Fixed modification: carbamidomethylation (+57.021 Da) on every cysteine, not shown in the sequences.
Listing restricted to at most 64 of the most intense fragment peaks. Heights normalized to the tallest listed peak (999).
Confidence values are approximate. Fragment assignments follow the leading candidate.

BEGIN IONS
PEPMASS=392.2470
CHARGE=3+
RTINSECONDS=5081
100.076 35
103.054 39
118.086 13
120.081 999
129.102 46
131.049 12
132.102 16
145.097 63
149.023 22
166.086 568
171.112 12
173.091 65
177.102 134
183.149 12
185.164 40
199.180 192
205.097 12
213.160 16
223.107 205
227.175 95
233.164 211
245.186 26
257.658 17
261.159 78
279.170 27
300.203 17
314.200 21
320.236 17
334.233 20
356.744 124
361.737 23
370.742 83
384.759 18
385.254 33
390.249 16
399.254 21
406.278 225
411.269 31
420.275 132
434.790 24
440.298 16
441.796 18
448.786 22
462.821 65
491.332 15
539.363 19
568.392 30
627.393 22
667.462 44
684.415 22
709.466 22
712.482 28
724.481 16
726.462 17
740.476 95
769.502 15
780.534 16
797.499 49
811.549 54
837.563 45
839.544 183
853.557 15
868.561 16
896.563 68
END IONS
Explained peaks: y(1) = 166.09, y(2) = 223.11, b(2) = 173.09, b(5)++ = 257.66, b(6) = 627.39, b(6)++ = 314.20, b(7) = 740.48, b(7)++ = 370.74, b(8) = 839.54, b(8)++ = 420.28, y(2)-H2O = 205.10, b(7)-H2O++ = 361.74, b(8)-H2O++ = 411.27, a(2) = 145.10, a(7) = 712.48, a(8) = 811.55, internal IG = 171.11, internal IV-CO = 185.16, internal LI-CO = 199.18, internal IV = 213.16, internal LI = 227.18, internal GRLI = 440.30, imm(F) = 120.08
Top hit: ATKGRLIVIGF
ID confidence: 0.99
Other possibilities: none found
PTMs: none
Elemental formula: C55H95N15O13
Monoisotopic mass: 1173.7234 Da
Error: -3.6 ppm
Share of listed intensity explained: 64%
Bond coverage: 7 of 10
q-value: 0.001
Source protein: Prostaglandin reductase 3 (PTGR3, Q8N4Q0)
Position in protein: 261-271
Stretches of unproven order: A1-T2, K3-R5

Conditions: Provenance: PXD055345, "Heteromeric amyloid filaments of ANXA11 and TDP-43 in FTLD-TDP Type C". Sample species: Homo sapiens. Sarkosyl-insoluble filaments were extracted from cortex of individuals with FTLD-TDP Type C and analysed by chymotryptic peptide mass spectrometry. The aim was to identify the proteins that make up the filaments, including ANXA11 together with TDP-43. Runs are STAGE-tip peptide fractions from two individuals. Sample details: material: prefrontal cortex, sarkosyl-insoluble filament extract; clinical group: FTLD-TDP type C; extract: sarkosyl-insoluble, chymotrypsin digest; fraction: 4. Protein cleavage by chymotrypsin. Acquisition: HCD on Q Exactive Plus.